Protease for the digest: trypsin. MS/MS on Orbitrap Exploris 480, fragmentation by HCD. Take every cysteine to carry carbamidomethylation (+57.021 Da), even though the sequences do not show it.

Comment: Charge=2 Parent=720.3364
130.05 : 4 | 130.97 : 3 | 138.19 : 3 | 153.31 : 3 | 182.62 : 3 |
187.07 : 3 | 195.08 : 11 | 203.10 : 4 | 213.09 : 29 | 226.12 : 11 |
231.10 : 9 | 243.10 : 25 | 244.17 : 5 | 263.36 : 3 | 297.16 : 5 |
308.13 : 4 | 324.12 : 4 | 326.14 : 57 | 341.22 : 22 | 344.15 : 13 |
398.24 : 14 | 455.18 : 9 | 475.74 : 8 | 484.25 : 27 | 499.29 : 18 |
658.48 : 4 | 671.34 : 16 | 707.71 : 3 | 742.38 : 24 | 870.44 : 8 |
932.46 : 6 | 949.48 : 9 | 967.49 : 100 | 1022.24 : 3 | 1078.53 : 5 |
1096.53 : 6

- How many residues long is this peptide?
  Its length is 14 residues.

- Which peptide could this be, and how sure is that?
  [Acetyl]-AETEPQAGDTGPPK
Posterior probability: 0.99
Alternatives: nothing close

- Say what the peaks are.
  203.10 [int ET-CO] | 213.09 [int ET-H2O] | 226.12 [int PQ] | 231.10 [int ET] | 243.10 [b2] | 244.17 [y2] | 297.16 [int PQA] | 326.14 [b3-H2O] | 341.22 [y3] | 344.15 [b3] | 398.24 [y4] | 455.18 [b4-H2O] | 475.74 [y10-NH3 2+] | 484.25 [y10 2+] | 499.29 [y5] | 671.34 [y7] | 742.38 [y8] | 870.44 [y9] | 949.48 [y10-H2O] | 967.49 [y10] | 1078.53 [y11-H2O] | 1096.53 [y11]

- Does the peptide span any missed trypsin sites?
  No missed cleavages.

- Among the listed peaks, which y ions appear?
  y2, y3, y4, y5, y7, y8, y9, y10 and y11.

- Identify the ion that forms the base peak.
  The identity of the m/z 967.49 peak is y10: the last 10 residues (PQAGDTGPPK), charge 1+.

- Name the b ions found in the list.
  b2 and b3.